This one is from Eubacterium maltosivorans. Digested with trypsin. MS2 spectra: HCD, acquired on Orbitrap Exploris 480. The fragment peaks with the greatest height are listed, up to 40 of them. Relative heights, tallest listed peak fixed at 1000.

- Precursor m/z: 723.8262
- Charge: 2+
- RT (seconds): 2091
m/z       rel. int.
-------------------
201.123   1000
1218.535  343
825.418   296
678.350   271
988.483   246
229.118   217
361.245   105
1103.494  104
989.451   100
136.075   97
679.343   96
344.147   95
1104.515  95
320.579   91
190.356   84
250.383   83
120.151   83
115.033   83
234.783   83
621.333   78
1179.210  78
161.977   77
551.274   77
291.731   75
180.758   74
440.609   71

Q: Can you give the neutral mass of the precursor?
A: 1445.638 Da, the result of (m/z minus 1.00728) times 2.

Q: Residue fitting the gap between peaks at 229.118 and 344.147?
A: Gap of 115.029 observed, consistent with residue mass 115.027 for aspartate (D).

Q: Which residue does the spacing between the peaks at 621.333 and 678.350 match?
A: Peak-to-peak difference 57.017; matches glycine (G), residue mass 57.021.

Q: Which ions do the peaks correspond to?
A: 136.075 = Y immonium; 201.123 = a2; 229.118 = b2; 344.147 = b3; 361.245 = y3; 621.333 = y5; 678.350 = y6; 825.418 = y7; 988.483 = y8; 1218.535 = y10

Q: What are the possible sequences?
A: DIDDYFGMETLK [99%]

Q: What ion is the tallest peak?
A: The identity of the m/z 201.123 peak is a2: the first 2 residues (DI), charge 1+, minus CO.

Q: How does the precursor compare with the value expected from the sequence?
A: By calculation the m/z is 723.8265, which means an error of -0.4 ppm.